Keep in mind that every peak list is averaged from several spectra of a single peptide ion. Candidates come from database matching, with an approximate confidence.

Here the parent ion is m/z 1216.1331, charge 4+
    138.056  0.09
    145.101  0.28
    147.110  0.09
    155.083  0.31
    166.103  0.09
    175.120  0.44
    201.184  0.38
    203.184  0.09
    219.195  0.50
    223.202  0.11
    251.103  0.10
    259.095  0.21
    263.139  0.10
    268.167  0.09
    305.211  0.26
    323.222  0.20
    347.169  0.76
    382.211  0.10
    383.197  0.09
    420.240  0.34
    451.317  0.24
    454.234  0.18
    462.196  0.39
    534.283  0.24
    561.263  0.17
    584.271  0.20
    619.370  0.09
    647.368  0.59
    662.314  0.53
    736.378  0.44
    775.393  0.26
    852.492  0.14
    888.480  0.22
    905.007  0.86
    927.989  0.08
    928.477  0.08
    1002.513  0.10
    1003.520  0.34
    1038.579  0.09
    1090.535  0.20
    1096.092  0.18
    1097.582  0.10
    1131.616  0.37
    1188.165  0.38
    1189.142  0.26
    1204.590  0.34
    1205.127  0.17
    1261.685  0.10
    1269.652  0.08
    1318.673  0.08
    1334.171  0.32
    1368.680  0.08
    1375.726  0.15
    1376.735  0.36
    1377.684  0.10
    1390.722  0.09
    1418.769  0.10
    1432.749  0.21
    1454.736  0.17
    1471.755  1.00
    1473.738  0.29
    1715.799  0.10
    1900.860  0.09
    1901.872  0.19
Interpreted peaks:
155.083 → internal PG
175.120 → y1
259.095 → internal EE
268.167 → internal PVA
305.211 → cleaved tag
347.169 → y3
382.211 → internal PGIN
383.197 → internal PVAD
420.240 → b1
454.234 → internal NLPE
462.196 → y4
534.283 → b2
561.263 → y5
584.271 → internal PGINSD
619.370 → a3
647.368 → b3
662.314 → y6
736.378 → y14++
775.393 → y7
888.480 → y8
905.007 → b10++
1002.513 → b6
1003.520 → y9
1038.579 → b13++
1090.535 → y10
1096.092 → b14++
1097.582 → b7-H2O
1131.616 → b15++
1188.165 → b16++
1204.590 → y11
1261.685 → b17++
1375.726 → b20++
1376.735 → b9
1454.736 → y14-NH3
1471.755 → y14
Candidates, best first:
1) [+304.2054]-DNLPEELNFK[+304.2054]PVADAIFNGGLVGENGAPGINSDIITVDGDR, probability 99%
Formula: C199[13C]14H338N56[15N]2O71 | Matched intensity: 69% | Bond coverage: 23 of 40 | Protein: Periplasmic chaperone PpiD (ppiD, P0ADY1) | Organism: Escherichia coli | Order taken from the database: P4-E6, L7-F9, P11-A13, N18-G20, L21-A27, P28-I30, G39-D40

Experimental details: Species sampled: Escherichia coli. The method of fragmentation was HCD.